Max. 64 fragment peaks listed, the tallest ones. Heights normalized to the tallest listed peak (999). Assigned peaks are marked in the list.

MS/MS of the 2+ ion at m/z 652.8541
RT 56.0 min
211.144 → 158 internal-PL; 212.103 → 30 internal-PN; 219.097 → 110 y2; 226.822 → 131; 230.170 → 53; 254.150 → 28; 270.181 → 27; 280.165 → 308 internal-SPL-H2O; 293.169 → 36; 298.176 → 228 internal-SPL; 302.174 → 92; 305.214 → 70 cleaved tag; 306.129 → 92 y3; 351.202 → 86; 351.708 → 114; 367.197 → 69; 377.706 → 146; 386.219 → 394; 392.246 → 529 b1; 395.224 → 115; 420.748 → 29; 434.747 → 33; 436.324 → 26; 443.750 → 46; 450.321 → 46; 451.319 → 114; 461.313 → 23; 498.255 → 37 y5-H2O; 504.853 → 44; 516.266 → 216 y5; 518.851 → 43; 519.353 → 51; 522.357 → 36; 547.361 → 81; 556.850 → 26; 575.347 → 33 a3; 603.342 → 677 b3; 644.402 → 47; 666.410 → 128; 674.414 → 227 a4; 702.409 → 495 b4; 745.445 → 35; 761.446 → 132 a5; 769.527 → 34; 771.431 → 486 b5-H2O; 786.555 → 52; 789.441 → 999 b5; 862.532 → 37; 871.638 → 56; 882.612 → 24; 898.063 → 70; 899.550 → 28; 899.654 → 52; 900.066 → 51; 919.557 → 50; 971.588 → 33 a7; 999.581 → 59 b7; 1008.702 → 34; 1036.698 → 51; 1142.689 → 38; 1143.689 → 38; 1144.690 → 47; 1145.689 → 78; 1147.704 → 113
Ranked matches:
1) (tmtpro)-SPNVSPLSAE | confident
Chemical formula: C50[13C]7H94N12[15N]2O20; Error: -0.6 ppm; Share of listed intensity explained: 62%; Precursor neutral mass: 1303.694 Da; Order not fixed by the main ion series: P2-N3, P6-L7, A9-E10
Probable co-eluting peptide: (tmtpro)-RVILLHGPVGSAK(tmtpro) [z=3] - y1 (451.319), y2 (522.357), y4 (666.410), b4 (786.555), y6 (862.532), y7 (919.557), b6 (1036.698)

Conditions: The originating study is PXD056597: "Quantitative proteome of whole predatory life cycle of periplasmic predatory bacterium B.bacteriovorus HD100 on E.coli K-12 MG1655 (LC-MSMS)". Species: Bdellovibrio bacteriovorus HD100. Recorded for this sample: strain: HD100 and K-12 MG1655; material: cell pellet; genotype: wild type; medium: Ca/HEPES buffer. Digestion protease: trypsin. Instrument of acquisition: Orbitrap Fusion Lumos.